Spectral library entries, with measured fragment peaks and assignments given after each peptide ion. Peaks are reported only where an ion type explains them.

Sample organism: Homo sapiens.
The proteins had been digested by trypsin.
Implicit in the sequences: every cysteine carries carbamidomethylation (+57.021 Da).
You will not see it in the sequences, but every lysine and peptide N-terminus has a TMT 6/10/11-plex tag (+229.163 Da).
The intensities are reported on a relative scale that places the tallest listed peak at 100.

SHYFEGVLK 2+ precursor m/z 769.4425
1084.6285|17.9 [y7]
1049.5154|18.0 [b7]
950.4496|7.8 [b6]
921.5677|27.8 [y6]
893.4416|15.0 [b5]
774.4942|17.2 [y5]
764.3926|5.0 [b4]
645.4516|36.2 [y4]
617.3240|31.9 [b3]
589.3317|14.8 [a3]
489.3611|32.3 [y2]
454.2613|39.8 [b2]
436.2508|5.7 [b2-H2O]
426.2667|9.4 [a2]
376.2754|49.1 [y1]
317.2013|29.2 [b1]
301.1305|4.7 [HY internal]
289.2067|8.8 [a1]
273.1339|6.8 [HY-CO internal]
230.1702|100.0 [cleaved tag]
136.0754|5.0 [imm Y]
110.0715|8.0 [imm H]
Estimated confidence: very high

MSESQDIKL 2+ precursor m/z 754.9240
1148.6451|6.9 [y8]
1020.4860|6.5 [b7]
932.5693|3.2 [y6]
907.4027|34.6 [b6]
792.3680|5.5 [b5]
664.3218|3.0 [b4]
602.4434|19.2 [y3]
577.2833|10.8 [b3]
489.3599|13.9 [y2]
448.2414|6.5 [b2]
361.2111|10.6 [b1]
333.2160|7.2 [a1]
230.1702|100.0 [cleaved tag]
Estimated confidence: very high

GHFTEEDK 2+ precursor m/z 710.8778
1045.4777|13.9 [b7]
997.5045|13.4 [y6]
850.4350|11.6 [y5]
801.4135|9.0 [b5]
620.3457|9.2 [y3]
543.3246|9.7 [a3]
424.2512|26.9 [b2]
396.2528|24.2 [a2]
376.2747|54.5 [y1]
287.1918|26.4 [b1]
230.1702|100.0 [cleaved tag]
110.0712|16.9 [imm H]
Estimated confidence: very high

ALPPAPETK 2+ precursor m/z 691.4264
1081.6464|3.6 [y8]
968.5618|51.1 [y7]
950.5468|2.8 [y7-H2O]
871.5095|27.4 [y6]
774.4561|13.7 [y5]
703.4182|60.1 [y4]
679.4389|4.0 [b5]
651.4378|3.3 [a5]
606.3667|4.5 [y3]
511.3446|2.6 [b3]
492.2443|3.0 [PPAPE internal]
484.7841|11.7 [y7²⁺]
477.3237|17.7 [y2]
414.2916|66.4 [b2]
386.2968|29.9 [a2]
376.2759|11.5 [y1]
363.2035|1.9 [PPAP internal]
352.2139|7.0 [y4²⁺]
301.2074|100.0 [b1]
273.2124|30.0 [a1]
266.1501|11.2 [PPA internal]
230.1702|46.4 [cleaved tag]
227.1031|2.6 [PE internal]
195.1127|5.2 [PP internal]
169.0974|4.2 [PA internal]
167.1180|1.9 [PP-CO internal]
141.1022|2.8 [PA-CO internal]
Estimated confidence: very high

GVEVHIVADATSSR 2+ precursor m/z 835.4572
1284.6544|12.7 [y12]
1155.6218|16.5 [y11]
1149.6469|16.1 [b9]
1056.5432|24.8 [y10]
1034.6177|3.0 [b8]
963.5859|11.4 [b7]
919.4826|18.7 [y9]
864.5165|19.7 [b6]
806.3962|21.6 [y8]
751.4289|44.4 [b5]
707.3299|10.4 [y7]
636.2949|7.6 [y6]
614.3694|38.0 [b4]
586.3766|11.2 [a4]
575.3236|8.5 [b9²⁺]
521.2678|100.0 [y5]
515.3030|76.3 [b3]
503.2574|4.7 [y5-H2O]
487.3071|12.7 [a3]
386.2602|15.7 [b2]
358.2659|21.2 [a2]
350.2197|4.6 [VHI internal]
349.1846|3.2 [y3]
332.1562|4.2 [y3-NH3]
287.1919|21.7 [b1]
259.1952|2.8 [a1]
251.1496|4.3 [HI internal]
245.1243|4.0 [y2-NH3]
230.1707|22.5 [cleaved tag]
223.1552|4.0 [HI-CO internal]
175.1187|19.5 [y1]
158.0919|4.2 [y1-NH3]
110.0716|17.8 [imm H]
Estimated confidence: very high